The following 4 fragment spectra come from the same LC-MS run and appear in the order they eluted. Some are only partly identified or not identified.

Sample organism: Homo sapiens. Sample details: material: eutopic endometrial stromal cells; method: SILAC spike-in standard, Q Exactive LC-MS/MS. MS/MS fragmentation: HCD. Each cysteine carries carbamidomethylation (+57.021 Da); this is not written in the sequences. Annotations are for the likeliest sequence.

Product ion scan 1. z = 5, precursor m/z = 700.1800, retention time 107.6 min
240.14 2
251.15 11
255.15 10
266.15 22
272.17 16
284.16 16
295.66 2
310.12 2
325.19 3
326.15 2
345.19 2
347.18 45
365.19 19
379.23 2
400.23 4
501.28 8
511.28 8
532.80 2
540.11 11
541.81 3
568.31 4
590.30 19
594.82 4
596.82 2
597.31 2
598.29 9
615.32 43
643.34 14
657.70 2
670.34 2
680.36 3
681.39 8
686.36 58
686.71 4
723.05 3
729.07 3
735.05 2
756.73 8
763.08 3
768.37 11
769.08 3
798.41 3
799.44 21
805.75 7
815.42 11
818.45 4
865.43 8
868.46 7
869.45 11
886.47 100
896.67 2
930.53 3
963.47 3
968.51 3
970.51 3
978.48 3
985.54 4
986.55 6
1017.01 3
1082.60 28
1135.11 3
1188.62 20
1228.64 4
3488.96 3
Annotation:
m/z 272.17: y(2) +PR
m/z 400.23: y(3) +Q
m/z 501.28: y(4) +T
m/z 615.32: y(5) +N
m/z 686.36: y(6) +A
m/z 799.44: y(7) +L
m/z 886.47: y(8) +S
m/z 985.54: y(9) +V
m/z 1082.60: y(10) +P
m/z 541.81: y(10)^2+
m/z 1228.64: y(22)^2+
m/z 365.19: b(3) +HVQ
m/z 590.30: b(5) +PQ
m/z 295.66: b(5)^2+
m/z 815.42: b(7) +PQ
m/z 729.07: b(19)^3+
m/z 255.15: y(2)-NH3
m/z 597.31: y(5)-H2O
m/z 598.29: y(5)-NH3
m/z 868.46: y(8)-H2O
m/z 869.45: y(8)-NH3
m/z 968.51: y(9)-NH3
m/z 532.80: y(10)-H2O^2+
m/z 596.82: y(11)-H2O^2+
m/z 347.18: b(3)-H2O
m/z 670.34: b(6)-NH3
m/z 1135.11: b(20)-NH3^2+
m/z 251.15: int(LH)
m/z 266.15: int(PVS-H2O)
m/z 284.16: int(PVS)
m/z 325.19: int(VQP)
m/z 986.55: y(9) isotope
Sequences that fit:
- HVQPQPQPKPQVQLHVQSQTQPVSLANTQPR isolated at M+1 (85%)
- another sequence or form (15%)
From protein: Zyxin (ZYX, Q15942); Species: Homo sapiens; Stretches of unproven order: H1-Q3, P4-Q5, P6-Q7, P8-K9, P10-Q19, T20-Q21, P30-R31

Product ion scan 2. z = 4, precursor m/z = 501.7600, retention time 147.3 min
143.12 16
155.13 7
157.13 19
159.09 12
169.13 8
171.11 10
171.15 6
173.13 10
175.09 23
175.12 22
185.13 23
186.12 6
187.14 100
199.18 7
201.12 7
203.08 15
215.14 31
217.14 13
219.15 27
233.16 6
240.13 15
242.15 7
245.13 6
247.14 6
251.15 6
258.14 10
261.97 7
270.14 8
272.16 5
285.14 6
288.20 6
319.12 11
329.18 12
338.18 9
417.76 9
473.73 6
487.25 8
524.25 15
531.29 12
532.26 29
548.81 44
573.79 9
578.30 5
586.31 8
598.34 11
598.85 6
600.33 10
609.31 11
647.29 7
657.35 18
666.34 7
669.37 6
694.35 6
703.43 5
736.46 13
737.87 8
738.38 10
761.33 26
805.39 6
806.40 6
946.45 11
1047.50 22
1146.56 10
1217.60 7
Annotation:
m/z 532.26: y(4)
m/z 946.45: y(8)
m/z 473.73: y(8)^2+
m/z 1047.50: y(9) +T
m/z 524.25: y(9)^2+
m/z 1146.56: y(10) +V
m/z 573.79: y(10)^2+
m/z 1217.60: y(11) +A
m/z 609.31: y(11)^2+
m/z 737.87: y(14)^2+ +GSL
m/z 215.14: b(2) +TL
m/z 187.14: a(2)
m/z 240.13: int(LGS-H2O)
m/z 242.15: int(ALG)
m/z 258.14: int(LGS)
m/z 272.16: int(SLA)
m/z 329.18: int(ALGS)
m/z 738.38: y(14)^2+ isotope
Sequences that fit:
- TLMALGSLAVTKNDGHYRG (90%)
From protein: Transgelin (TAGLN, Q01995); Species: Homo sapiens; Stretches of unproven order: T1-L2, M3-L5, G6-L8, K12-G15, H16-G19

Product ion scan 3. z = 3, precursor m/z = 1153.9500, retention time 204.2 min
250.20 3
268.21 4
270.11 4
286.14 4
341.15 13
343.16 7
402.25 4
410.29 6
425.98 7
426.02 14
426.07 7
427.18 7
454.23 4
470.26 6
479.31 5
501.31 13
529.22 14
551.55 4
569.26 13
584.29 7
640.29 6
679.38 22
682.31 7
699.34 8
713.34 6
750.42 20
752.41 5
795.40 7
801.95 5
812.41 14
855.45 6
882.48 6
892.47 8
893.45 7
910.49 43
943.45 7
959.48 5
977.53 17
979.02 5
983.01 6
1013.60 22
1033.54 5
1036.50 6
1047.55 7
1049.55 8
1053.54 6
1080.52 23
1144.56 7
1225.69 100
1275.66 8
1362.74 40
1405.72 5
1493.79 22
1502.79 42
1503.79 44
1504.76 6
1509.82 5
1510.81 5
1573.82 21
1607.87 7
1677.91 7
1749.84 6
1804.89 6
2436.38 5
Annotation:
m/z 402.25: y(3) +LNR
m/z 501.31: y(4) +V
m/z 1013.60: y(10)
m/z 1225.69: y(12) +PD
m/z 1362.74: y(13) +H
m/z 1493.79: y(14) +M
m/z 1677.91: y(16) +AL
m/z 1049.55: b(20)^2+
m/z 454.23: b(4)-NH3
m/z 270.11: int(PDG)
m/z 286.14: int(DAV)
Sequences that fit:
- SQRVGLVASQKN(deam)DLDAVALMHPDGSAVVVVLNR (30%)
- SQRVGLVASQ(deam)KNDLDAVALMHPDGSAVVVVLNR (15%)
- SQ(deam)RVGLVASQKNDLDAVALMHPDGSAVVVVLNR (15%)
- another sequence or form (40%)
The doubt is over which residue is modified.

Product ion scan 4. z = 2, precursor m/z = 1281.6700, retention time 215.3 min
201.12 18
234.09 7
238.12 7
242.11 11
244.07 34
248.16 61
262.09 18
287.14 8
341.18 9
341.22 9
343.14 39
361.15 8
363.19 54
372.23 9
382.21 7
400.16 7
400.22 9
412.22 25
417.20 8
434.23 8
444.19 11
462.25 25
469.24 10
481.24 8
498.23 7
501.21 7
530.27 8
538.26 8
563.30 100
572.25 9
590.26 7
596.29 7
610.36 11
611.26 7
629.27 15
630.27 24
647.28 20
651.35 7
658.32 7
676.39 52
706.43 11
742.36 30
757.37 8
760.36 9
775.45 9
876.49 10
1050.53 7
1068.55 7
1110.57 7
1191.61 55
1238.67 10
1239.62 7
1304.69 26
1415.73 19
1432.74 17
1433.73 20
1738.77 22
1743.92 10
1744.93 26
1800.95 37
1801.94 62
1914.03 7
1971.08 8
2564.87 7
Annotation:
m/z 248.16: y(2) +TK
m/z 363.19: y(3) +D
m/z 462.25: y(4) +V
m/z 563.30: y(5) +T
m/z 676.39: y(6) +I
m/z 775.45: y(7) +V
m/z 876.49: y(8) +T
m/z 1191.61: y(11) +GEE
m/z 1304.69: y(12) +I
m/z 1432.74: y(13) +Q
m/z 1743.92: y(16) +PTI
m/z 1800.95: y(17) +G
m/z 1914.03: y(18) +I
m/z 1971.08: y(19) +G
m/z 1415.73: y(13)-NH3
m/z 201.12: int(TV)
m/z 417.20: int(TVDT)
m/z 610.36: int(PTIQIG)
m/z 1801.94: y(17) isotope
Sequences that fit:
- (ac)-GGHGLGAGIGPTIQIGEETVITVDTK (99%)
From protein: Filamin-A (FLNA, P21333); Species: Homo sapiens; Stretches of unproven order: G1-A7, P11-I13, G16-E18, T25-K26